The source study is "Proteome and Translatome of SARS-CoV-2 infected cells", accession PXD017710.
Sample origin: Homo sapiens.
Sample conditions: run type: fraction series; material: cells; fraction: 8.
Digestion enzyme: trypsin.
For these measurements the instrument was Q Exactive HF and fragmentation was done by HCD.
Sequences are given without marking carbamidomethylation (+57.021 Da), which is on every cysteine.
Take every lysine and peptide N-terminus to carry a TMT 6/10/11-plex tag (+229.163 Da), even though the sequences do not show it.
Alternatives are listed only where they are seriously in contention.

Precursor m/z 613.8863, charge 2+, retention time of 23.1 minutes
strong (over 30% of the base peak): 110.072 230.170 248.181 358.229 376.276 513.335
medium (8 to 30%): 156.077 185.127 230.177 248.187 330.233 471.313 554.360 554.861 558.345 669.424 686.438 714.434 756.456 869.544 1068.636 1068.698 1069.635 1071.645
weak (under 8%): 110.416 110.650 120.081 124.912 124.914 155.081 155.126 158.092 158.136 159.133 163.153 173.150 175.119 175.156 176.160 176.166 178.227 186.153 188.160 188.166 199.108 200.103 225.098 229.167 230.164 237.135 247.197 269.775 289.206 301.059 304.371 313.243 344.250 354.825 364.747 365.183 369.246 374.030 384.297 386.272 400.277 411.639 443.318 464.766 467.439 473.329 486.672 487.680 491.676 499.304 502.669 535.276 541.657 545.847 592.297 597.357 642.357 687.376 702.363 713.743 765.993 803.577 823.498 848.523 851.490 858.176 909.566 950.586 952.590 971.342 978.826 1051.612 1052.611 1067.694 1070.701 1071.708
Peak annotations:
230.170	cleaved tag
110.072	imm H
358.229	b1
376.276	y1
513.335	y2
330.233	a1
714.434	b5
756.456	y5
869.544	y6
471.313	b2
686.438	a5
558.345	b3
669.424	y4
443.318	a2
597.357	b4-H2O
823.498	a6
851.490	b6
Top hit: QISGVHK (90%)
Modifications: only the fixed ones; Calculated mass: 1225.7549 Da; Backbone bonds with an ion: 5 of 6; Source protein: Integrin beta-4 (ITGB4, P16144); Protein positions: 857-863; Neutral mass: 1225.758 Da